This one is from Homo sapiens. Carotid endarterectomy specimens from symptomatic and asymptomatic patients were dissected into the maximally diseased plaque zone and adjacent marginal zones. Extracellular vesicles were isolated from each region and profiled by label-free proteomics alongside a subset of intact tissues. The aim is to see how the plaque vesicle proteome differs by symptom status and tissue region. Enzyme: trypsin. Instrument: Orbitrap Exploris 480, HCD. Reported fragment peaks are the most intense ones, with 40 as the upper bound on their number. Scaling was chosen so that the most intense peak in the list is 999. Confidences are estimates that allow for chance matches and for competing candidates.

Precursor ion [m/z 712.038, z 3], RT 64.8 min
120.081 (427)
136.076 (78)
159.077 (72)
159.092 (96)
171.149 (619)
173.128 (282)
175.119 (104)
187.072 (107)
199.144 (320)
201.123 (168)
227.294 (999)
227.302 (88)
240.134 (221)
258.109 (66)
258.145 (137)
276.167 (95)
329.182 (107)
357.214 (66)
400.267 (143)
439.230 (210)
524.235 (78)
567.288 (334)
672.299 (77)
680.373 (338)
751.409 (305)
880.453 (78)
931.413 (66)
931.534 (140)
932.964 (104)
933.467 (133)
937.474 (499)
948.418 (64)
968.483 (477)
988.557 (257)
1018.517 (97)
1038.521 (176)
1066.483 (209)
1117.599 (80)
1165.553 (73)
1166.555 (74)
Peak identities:
120.081,F immonium
136.076,Y immonium
159.092,W immonium
171.149,a2
199.144,b2
400.267,y3
680.373,y12-H2O^2+
931.534,y8
932.964,y16^2+
933.467,y16^2+ 13C
968.483,y17^2+
988.557,y9
1117.599,y10
Call: VVAGDEWLFEGPGTYIPRK (strong)
Mods: none; Bond coverage: 6 of 18; Protein match: Major vault protein (MVP, Q14764); Position in protein: 137-155